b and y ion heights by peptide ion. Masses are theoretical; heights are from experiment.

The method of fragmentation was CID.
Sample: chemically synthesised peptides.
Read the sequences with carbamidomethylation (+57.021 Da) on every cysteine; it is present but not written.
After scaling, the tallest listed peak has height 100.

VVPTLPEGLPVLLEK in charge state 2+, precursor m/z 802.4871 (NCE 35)
276.155 1 y2
296.197 1 b3
389.239 1 y3
397.245 1 b4
406.268 1 y7++
499.300 1 y9++
502.324 1 y4
510.329 8 b5
547.826 1 y10++
601.392 1 y5
604.368 1 y11++
607.381 1 b6
654.892 1 y12++
698.445 3 y6
703.419 100 y13++
736.424 1 b7
752.953 1 y14++
793.445 3 b8
811.529 1 y7
868.550 1 y8
906.529 2 b9
997.593 1 y9
1003.582 1 b10
1094.646 37 y10
1102.651 1 b11
1207.730 1 y11
1215.735 1 b12
1308.777 1 y12
1328.819 1 b13
1405.830 2 y13
1457.861 1 b14

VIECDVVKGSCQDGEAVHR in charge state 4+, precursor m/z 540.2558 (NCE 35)
175.119 1 y1
204.447 1 y5+++
206.127 1 y3++
213.160 4 b2
223.454 1 y6+++
261.796 1 y7+++
304.483 1 y8+++
306.167 1 y5++
312.178 1 y2
334.677 2 y6++
342.202 1 b3
386.837 1 y10+++
392.191 1 y7++
411.246 2 y3
448.542 2 y12+++
456.220 1 y8++
472.250 1 b8++
481.565 1 y13+++
482.283 3 y4
500.760 1 b9++
502.233 2 b4
514.588 4 y14+++
579.751 1 y10++
608.262 3 y11++
611.326 1 y5
617.260 2 b5
624.292 1 b11++
649.288 100 y17+++
668.347 3 y6
672.310 2 y12++
686.983 20 y18+++
716.328 2 b6
721.844 3 y13++
771.378 1 y14++
774.345 1 b14++
783.374 1 y7
815.397 1 b7
828.892 3 y15++
838.866 1 b15++
908.907 1 y16++
911.433 1 y8
943.492 1 b8
973.428 1 y17++
992.449 1 b18++
1000.513 1 b9
1158.496 1 y10
1215.517 1 y11

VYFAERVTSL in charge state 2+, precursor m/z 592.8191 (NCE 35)
219.134 37 y2
263.139 29 b2
288.179 1 y5++
320.182 12 y3
352.701 1 y6++
388.219 1 y7++
410.207 16 b3
419.250 5 y4
433.232 3 b7++
461.753 24 y8++
481.245 7 b4
483.756 11 b8++
527.272 28 b9++
543.285 6 y9++
575.351 29 y5
610.287 6 b5
704.394 21 y6
766.388 12 b6
775.431 34 y7
865.457 42 b7
922.499 100 y8
966.504 85 b8
1053.536 9 b9
1085.563 2 y9

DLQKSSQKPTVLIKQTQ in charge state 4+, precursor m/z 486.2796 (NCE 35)
147.076 8 y1
229.118 8 b2
243.140 2 b4++
248.124 2 y2
305.835 1 b8+++
309.184 15 y5++
330.172 3 b6++
338.186 2 b9+++
357.177 23 b3
365.727 26 y6++
376.183 3 y3
385.908 2 y10+++
394.201 3 b7++
404.891 7 b11+++
415.261 3 y7++
428.594 25 y11+++
442.586 45 b12+++
457.605 24 y12+++
458.248 20 b8++
480.280 20 b13+++
486.616 1 y13+++
504.278 44 y4
506.775 4 b9++
514.311 3 y9++
529.314 6 y14+++
557.299 16 b10++
565.665 17 b15+++
572.304 51 b5
578.358 7 y10++
599.347 100 b16+++
606.833 93 b11++
609.695 26 y16+++
617.362 41 y5
642.388 27 y11++
659.336 3 b6
663.375 92 b12++
719.917 25 b13++
729.420 4 y13++
730.446 5 y6
783.964 6 b14++
787.394 11 b7
829.514 1 y7
847.994 1 b15++
857.497 1 y15++
914.039 1 y16++
915.489 1 b8
930.562 1 y8
1012.542 1 b9
1027.615 1 y9
1585.927 1 y14

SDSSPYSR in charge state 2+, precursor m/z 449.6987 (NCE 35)
175.119 26 y1
203.066 32 b2
262.151 12 y2
290.098 14 b3
305.153 1 y5++
348.669 14 y6++
377.130 34 b4
406.183 18 y7++
425.214 19 y3
474.183 4 b5
522.267 100 y4
609.299 20 y5
637.246 3 b6
696.331 56 y6
724.278 13 b7

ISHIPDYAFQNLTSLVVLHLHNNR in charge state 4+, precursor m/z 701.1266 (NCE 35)
201.123 1 b2
202.106 1 y3++
226.137 1 b4++
264.140 1 y6+++
270.635 1 y4++
289.162 2 y2
327.178 3 y5++
332.177 2 b6++
338.182 6 b3
367.881 2 y9+++
395.707 4 y6++
403.205 6 y3
449.227 9 b8++
451.266 12 b4
452.249 7 y7++
468.269 2 y12+++
501.783 7 y8++
522.761 12 b9++
540.264 12 y4
548.319 2 b5
551.317 24 y9++
586.664 35 y15+++
586.790 35 b10++
607.859 16 y10++
635.687 62 y16+++
643.812 35 b11++
651.375 58 y11++
653.348 13 y5
659.366 10 y17+++
663.346 19 b6
700.354 1 b12++
713.720 5 y18+++
750.878 12 b13++
758.441 43 y13++
784.413 50 y20+++
790.407 17 y6
794.394 4 b14++
800.434 4 b21+++
815.463 100 y14++
822.108 7 y21+++
826.409 12 b7
838.448 5 b22+++
850.936 3 b15++
867.794 5 y22+++
876.462 3 b23+++
879.492 70 y15++
897.446 34 b8
900.470 6 b16++
903.491 12 y7
953.026 24 y16++
988.545 5 y17++
1002.559 6 y8
1006.546 2 b18++
1044.515 15 b9
1101.628 4 y9
1127.590 1 y19++
1131.618 1 b20++
1172.573 4 b10
1214.712 1 y10
1232.658 1 y21++
1286.616 2 b11
1301.744 1 y11
1399.700 1 b12
1402.791 1 y12
1500.748 1 b13
1757.977 1 y15

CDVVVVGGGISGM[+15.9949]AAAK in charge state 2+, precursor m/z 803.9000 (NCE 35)
276.065 4 b2
289.187 2 y3
360.224 6 y4
375.133 28 b3
411.213 2 y9++
468.234 1 y11++
474.202 21 b4
507.260 4 y5
564.281 26 y6
567.303 4 y13++
573.270 31 b5
651.313 32 y7
666.371 4 y15++
672.339 48 b6
729.360 25 b7
764.397 8 y8
786.381 75 b8
821.419 15 y9
843.403 9 b9
878.440 29 y10
935.461 100 y11
956.487 22 b10
1034.530 56 y12
1043.519 20 b11
1100.541 2 b12
1133.598 39 y13
1232.667 9 y14
1247.576 6 b13
1318.613 5 b14
1331.735 3 y15
1389.650 13 b15
1460.687 10 b16

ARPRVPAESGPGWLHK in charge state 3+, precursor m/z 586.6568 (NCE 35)
199.132 1 y3++
228.146 2 b2
241.153 1 b4++
284.172 4 y2
290.688 1 b5++
292.171 1 y4++
325.198 1 b3
339.214 1 b6++
369.208 2 y6++
397.256 1 y3
439.254 7 b8++
441.235 1 y8++
481.299 2 b4
511.281 6 b10++
541.275 3 y10++
559.807 3 b11++
580.368 10 b5
583.335 1 y4
639.336 2 y12++
640.357 2 y5
677.421 1 b6
681.357 28 b13++
717.386 1 y13++
737.899 100 b14++
765.912 9 y14++
794.431 2 y7
806.429 31 b15++
877.500 1 b8
881.463 2 y8
964.532 1 b9
1010.505 1 y9
1021.554 1 b10
1081.542 1 y10
1178.595 1 y11
1277.664 1 y12
1474.791 1 b14

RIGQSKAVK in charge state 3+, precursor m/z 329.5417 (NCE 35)
147.113 58 y1
159.113 2 y3++
164.111 1 b3++
223.160 6 y4++
228.140 13 b4++
246.181 9 y2
266.676 22 y5++
270.192 26 b2
271.656 7 b5++
317.218 84 y3
327.214 1 b3
335.703 4 b6++
359.216 5 y7++
371.222 63 b7++
415.758 9 y8++
420.756 100 b8++
445.313 13 y4
455.272 57 b4
532.345 22 y5
542.305 33 b5
660.404 1 y6
670.399 9 b6
717.425 1 y7
741.437 1 b7
830.509 1 y8

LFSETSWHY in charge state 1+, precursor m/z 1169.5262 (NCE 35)
348.192 1 b3
477.234 1 b4
505.219 11 y3
578.282 1 b5
592.251 7 y4
665.314 2 b6
693.299 16 y5
822.342 5 y6
851.393 7 b7
909.374 25 y7
988.452 100 b8
1056.442 3 y8

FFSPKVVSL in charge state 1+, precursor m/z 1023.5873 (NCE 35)
295.144 1 b2
382.176 1 b3
417.271 1 y4
479.229 1 b4
545.366 3 y5
607.324 9 b5
642.419 46 y6
706.392 55 b6
729.451 13 y7
805.461 100 b7
876.519 1 y8
892.493 30 b8

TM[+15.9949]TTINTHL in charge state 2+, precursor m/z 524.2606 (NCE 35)
249.090 30 b2
269.161 4 y2
299.171 1 y5++
350.138 11 b3
370.208 6 y3
400.219 1 y7++
451.186 6 b4
458.713 25 b8++
473.737 7 y8++
484.251 27 y4
564.270 3 b5
597.336 15 y5
678.313 2 b6
698.383 26 y6
779.360 1 b7
799.431 100 y7
916.419 1 b8
946.466 1 y8

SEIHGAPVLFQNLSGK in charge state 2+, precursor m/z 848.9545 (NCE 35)
291.166 3 y3
330.166 1 b3
396.206 1 b8++
404.250 2 y4
467.225 11 b4
503.290 1 y9++
518.293 4 y5
524.246 10 b5
526.282 1 b10++
587.335 2 y11++
590.311 1 b11++
595.283 40 b6
615.846 1 y12++
646.352 7 y6
647.333 4 b12++
684.375 33 y13++
692.336 3 b7
703.875 3 b13++
740.917 30 y14++
747.391 1 b14++
791.405 10 b8
793.420 12 y7
805.438 2 y15++
904.489 9 b9
906.504 10 y8
1005.573 2 y9
1051.557 8 b10
1102.625 100 y10
1173.663 17 y11
1179.616 5 b11
1230.684 54 y12
1293.659 3 b12
1367.743 4 y13
1406.743 6 b13
1480.827 1 y14
1493.775 3 b14
1550.796 2 b15